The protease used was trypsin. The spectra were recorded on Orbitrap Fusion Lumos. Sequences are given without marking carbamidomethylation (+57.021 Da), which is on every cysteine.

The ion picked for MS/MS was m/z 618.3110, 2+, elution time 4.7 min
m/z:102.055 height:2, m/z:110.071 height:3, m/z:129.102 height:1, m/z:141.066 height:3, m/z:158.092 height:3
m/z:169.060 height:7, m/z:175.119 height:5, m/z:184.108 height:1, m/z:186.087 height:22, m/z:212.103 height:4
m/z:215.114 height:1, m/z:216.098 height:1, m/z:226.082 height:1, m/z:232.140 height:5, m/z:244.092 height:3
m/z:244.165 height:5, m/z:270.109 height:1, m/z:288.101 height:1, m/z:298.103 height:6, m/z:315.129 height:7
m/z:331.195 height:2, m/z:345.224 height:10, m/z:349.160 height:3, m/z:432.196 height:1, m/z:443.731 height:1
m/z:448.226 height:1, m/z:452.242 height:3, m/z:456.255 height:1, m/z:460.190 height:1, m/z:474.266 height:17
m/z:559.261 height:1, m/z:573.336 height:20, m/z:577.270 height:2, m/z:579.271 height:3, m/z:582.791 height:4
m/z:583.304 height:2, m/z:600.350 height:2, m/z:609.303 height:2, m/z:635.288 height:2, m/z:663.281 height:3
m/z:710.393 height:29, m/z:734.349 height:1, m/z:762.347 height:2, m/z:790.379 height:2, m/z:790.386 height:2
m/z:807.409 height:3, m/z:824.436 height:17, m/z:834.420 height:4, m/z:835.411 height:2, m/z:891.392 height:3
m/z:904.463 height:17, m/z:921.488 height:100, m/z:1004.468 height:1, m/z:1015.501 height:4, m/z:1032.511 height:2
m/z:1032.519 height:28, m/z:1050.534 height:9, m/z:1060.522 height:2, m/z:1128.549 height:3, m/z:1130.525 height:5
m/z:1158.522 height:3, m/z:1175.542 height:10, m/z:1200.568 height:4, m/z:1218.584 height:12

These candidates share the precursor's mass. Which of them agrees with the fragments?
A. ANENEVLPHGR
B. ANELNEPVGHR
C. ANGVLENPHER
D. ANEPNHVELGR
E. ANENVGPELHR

Select D (ANEPNHVELGR). Matching the b and y ions to the spectrum gives 8 for A, 6 for B, 4 for C, 15 for D and 6 for E.

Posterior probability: 99%
Peak labels: {"175.12": "y1 +R", "232.14": "y2 +G", "345.22": "y3 +L", "474.27": "y4 +E", "573.34": "y5 +V", "710.39": "y6 +H", "824.44": "y7 +N", "921.49": "y8 +P", "1050.53": "y9 +E", "582.79": "y10^2+ +N", "186.09": "b2 +AN", "315.13": "b3 +E", "663.28": "b6 +PNH", "762.35": "b7 +V", "891.39": "b8 +E", "215.11": "y2-17", "456.26": "y4-18", "807.41": "y7-17", "904.46": "y8-17", "452.24": "y8-18^2+", "1032.52": "y9-18", "169.06": "b2-17", "298.10": "b3-17", "158.09": "a2", "635.29": "a6", "609.30": "parent-18^2+", "184.11": "internal PN-28", "212.10": "internal PN", "216.10": "internal NE-28", "226.08": "internal NE-18", "244.09": "internal NE", "349.16": "internal PNH", "448.23": "internal PNHV", "577.27": "internal PNHVE", "102.06": "imm. E", "110.07": "imm. H"}